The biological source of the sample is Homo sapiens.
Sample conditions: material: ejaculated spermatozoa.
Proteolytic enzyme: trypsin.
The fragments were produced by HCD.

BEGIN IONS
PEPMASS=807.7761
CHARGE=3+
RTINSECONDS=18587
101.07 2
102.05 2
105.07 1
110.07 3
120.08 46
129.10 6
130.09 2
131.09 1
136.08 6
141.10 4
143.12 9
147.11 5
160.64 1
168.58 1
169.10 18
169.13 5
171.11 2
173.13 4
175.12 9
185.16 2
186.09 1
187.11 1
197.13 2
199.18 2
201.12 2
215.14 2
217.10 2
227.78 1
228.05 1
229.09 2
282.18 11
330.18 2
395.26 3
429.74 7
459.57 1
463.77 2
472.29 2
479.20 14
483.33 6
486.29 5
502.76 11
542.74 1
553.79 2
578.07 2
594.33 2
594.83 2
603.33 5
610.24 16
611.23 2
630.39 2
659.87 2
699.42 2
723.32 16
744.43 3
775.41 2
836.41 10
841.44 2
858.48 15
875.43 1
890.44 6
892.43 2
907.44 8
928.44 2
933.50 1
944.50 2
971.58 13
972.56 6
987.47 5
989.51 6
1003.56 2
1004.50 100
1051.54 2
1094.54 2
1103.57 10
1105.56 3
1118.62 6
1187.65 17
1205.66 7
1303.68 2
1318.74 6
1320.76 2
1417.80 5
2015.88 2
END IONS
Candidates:
1. KGALLFNNIFSIVPAILMGC[Carbamidomethyl]SR, 0.99
Formula: C110H181N29O28S2; Theoretical neutral mass: 2420.3072 Da; Cleavages seen: 15 of 21; Protein: Solute carrier family 2, facilitated glucose transporter member 5 (SLC2A5, P22732); Location: 99-120; Taxon: Homo sapiens; Residues whose order the peaks leave open: K1-L5, G19-S21
Peak identities: {"120.08": "b3-H2O^2", "169.10": "b2-NH3", "169.13": "int. VP-CO", "173.13": "int. SI-CO", "175.12": "y1", "197.13": "int. VP", "201.12": "int. SI", "229.09": "int. NN", "282.18": "int. PAI", "395.26": "int. PAIL", "429.74": "b8^2", "479.20": "y4", "483.33": "b5", "486.29": "b9^2", "502.76": "y9^2", "594.33": "b11-H2O^2", "594.83": "b11-NH3^2", "603.33": "b11^2", "610.24": "y5", "630.39": "b6", "659.87": "b12^2", "723.32": "y6", "744.43": "b7", "836.41": "y7", "858.48": "b8", "907.44": "y8", "971.58": "b9", "987.47": "y9-NH3", "1004.50": "y9", "1103.57": "y10", "1118.62": "b10", "1187.65": "b11-H2O", "1205.66": "b11", "1303.68": "y12", "1318.74": "b12", "1417.80": "b13"}